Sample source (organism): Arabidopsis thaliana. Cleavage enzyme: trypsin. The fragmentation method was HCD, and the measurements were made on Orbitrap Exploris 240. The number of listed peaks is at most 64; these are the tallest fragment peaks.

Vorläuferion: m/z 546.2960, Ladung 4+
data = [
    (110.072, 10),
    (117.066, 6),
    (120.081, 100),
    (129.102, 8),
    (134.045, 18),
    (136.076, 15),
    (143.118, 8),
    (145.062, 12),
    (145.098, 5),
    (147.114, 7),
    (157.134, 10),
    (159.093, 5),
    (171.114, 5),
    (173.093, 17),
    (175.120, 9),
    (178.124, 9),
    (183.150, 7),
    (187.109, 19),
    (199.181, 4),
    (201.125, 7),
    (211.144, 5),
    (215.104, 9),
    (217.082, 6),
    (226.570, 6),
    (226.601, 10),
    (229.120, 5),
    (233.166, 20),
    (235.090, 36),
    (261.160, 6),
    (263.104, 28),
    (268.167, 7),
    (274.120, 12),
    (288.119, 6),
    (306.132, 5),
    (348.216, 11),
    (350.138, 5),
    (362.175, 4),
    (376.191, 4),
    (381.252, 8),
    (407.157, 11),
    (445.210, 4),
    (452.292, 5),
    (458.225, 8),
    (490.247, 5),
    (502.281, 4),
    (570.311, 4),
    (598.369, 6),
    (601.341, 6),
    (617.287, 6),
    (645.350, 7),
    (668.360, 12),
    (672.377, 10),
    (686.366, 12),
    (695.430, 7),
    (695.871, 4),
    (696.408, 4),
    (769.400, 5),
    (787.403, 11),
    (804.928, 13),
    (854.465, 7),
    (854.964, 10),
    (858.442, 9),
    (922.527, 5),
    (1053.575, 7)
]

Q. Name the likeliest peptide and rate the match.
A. {"LFDVVAFTHVMHLAAQAGVR": "99%"}

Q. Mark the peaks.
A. 110.072: imm H, 120.081: imm F, 175.120: y1, 233.166: a2, 261.160: b2, 376.191: b3, 601.341: y6, 645.350: b6, 672.377: y7, 695.871: y13++, 769.400: y14++, 804.928: y15++, 854.465: y16++, 854.964: y16++ iso1, 922.527: y9, 1053.575: y10

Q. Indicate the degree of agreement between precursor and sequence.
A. Taking 546.2952 as the calculated m/z, the error equals +1.5 ppm.